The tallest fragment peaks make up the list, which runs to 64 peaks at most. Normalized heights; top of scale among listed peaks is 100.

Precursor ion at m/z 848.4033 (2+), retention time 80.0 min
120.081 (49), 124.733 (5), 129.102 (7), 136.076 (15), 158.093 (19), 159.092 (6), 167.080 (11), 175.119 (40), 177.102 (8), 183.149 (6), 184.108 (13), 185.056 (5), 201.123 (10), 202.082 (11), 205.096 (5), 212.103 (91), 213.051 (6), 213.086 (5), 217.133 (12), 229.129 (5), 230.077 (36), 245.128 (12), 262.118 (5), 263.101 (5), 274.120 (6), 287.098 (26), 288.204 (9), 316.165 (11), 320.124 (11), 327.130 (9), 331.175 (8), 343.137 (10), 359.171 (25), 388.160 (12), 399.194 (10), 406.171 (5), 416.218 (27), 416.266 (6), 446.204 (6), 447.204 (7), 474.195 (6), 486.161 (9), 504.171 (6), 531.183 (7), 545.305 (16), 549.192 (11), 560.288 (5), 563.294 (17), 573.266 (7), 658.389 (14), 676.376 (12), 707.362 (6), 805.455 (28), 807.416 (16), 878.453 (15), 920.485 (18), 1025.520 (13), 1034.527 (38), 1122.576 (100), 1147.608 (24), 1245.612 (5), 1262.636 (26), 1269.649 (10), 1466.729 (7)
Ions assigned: 120.081 (imm. F), 158.093 (y1-NH3), 175.119 (y1), 202.082 (a2), 230.077 (b2), 287.098 (b3), 288.204 (y2), 320.124 (internal DGF), 416.266 (y3), 531.183 (b5-H2O), 545.305 (y4), 549.192 (b5), 658.389 (y5), 805.455 (y6), 920.485 (y7), 1034.527 (y8), 1147.608 (y9), 1245.612 (y10-NH3), 1262.636 (y10), 1466.729 (y12)
Hits:
* (+57.02)-GDGFDLNDFLEQLR (65%)
* GD(+57.02)GFDLNDFLEQLR (5%)
* other (30%)

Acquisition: In terms of species, the sample is from Escherichia coli. Enzymatic digestion was performed using trypsin. Which instrument and fragmentation? Q Exactive and HCD.